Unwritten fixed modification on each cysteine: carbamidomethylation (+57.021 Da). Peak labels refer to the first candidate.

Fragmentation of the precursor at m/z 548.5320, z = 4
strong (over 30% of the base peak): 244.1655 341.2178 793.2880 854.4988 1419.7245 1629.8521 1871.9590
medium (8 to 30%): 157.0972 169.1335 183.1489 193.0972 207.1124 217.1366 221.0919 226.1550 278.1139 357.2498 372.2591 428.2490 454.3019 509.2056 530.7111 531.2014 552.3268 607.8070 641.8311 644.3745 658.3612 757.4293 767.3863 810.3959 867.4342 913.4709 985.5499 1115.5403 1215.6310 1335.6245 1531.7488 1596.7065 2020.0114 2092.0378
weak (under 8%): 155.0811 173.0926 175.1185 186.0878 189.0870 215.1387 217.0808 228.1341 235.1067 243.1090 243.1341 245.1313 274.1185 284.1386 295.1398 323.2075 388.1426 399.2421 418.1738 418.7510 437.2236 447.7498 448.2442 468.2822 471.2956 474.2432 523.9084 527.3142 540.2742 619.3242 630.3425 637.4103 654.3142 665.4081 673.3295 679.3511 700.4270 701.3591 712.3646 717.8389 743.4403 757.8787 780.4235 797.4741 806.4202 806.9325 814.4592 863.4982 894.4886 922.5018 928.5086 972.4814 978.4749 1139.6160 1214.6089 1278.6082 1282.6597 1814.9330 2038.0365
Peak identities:
244.1655 y2 +PK
341.2178 y3 +P
428.2490 y4 +S
527.3142 y5 +V
658.3612 y6 +M
757.4293 y7 +V
894.4886 y8 +H
447.7498 y8²⁺
1282.6597 y12
641.8311 y12²⁺
1419.7245 y13 +H
1629.8521 y15 +PI
1814.9330 y17 +GQ
1871.9590 y18 +G
2092.0378 y20 +GY
157.0972 b2 +VG
717.8389 b14²⁺
767.3863 b15²⁺ +V
226.1550 y2-H2O
323.2075 y3-H2O
701.3591 y13-H2O²⁺
806.4202 y15-H2O²⁺
806.9325 y15-NH3²⁺
243.1090 internal GGQ
278.1139 internal GYG
Leading candidate: VGYGGQPIHGSPFHVMVSPPK (confidence 99%)
Modified residues: none; Theoretical neutral mass: 2190.1044 Da; Precursor error: -2.5 ppm; Organism: Nematostella vectensis; Residues whose order the peaks leave open: G5-Q6, P7-I8, G10-F13, P20-K21

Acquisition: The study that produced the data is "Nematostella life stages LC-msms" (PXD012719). The origin of the sample is Nematostella vectensis. Digestion of the proteins employed trypsin. Measured on Q Exactive. The software merged each recognised isotope cluster into one peak at charge 1.